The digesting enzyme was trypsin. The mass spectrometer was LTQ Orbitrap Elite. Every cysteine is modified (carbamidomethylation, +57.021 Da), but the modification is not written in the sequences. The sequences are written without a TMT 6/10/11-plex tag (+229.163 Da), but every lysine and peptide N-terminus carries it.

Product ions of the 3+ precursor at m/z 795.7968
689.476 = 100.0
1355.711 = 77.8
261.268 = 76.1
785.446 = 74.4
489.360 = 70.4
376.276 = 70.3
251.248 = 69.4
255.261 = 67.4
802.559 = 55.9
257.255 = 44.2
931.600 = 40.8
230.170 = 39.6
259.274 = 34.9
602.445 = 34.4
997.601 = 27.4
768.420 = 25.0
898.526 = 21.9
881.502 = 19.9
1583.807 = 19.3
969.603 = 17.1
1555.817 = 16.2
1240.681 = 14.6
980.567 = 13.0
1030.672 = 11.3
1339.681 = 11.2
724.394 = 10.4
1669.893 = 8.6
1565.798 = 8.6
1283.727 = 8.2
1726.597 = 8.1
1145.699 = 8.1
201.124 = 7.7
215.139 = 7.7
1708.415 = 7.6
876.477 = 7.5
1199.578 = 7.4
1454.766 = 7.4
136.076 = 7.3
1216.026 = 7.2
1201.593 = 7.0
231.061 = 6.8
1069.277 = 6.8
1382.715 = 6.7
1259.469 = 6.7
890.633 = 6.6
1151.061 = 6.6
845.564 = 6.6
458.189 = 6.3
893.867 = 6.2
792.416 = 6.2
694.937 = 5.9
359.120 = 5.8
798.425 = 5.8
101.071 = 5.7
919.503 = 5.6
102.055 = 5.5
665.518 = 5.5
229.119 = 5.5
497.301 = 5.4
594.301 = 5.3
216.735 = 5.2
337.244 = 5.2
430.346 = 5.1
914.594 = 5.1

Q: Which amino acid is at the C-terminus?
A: K = lysine.

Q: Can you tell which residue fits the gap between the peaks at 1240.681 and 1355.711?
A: The interval measures 115.030 and matches aspartate (D), residue mass 115.027.

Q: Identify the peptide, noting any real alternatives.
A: RQGVDLVQDDVELSLLK - 99%

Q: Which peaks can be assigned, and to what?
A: 101.07 = imm Q | 102.06 = imm E | 201.12 = int(LS) | 229.12 = int(DL) | 230.17 = tag ion | 231.06 = int(DD) | 359.12 = int(QDD) | 376.28 = y1+ | 458.19 = int(VQDD) | 489.36 = y2+ | 497.30 = b2-NH3+ | 602.45 = y3+ | 689.48 = y4+ | 768.42 = b5-NH3+ | 785.45 = b5+ | 792.42 = b12++ | 802.56 = y5+ | 881.50 = b6-NH3+ | 898.53 = b6+ | 931.60 = y6+ | 969.60 = a7+ | 980.57 = b7-NH3+ | 997.60 = b7+ | 1030.67 = y7+ | 1145.70 = y8+ | 1240.68 = b9+ | 1355.71 = b10+ | 1565.80 = b12-H2O+

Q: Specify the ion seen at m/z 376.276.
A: Ion: y1+. m/z: 376.276. Corresponds to the last residue (K), charge 1+.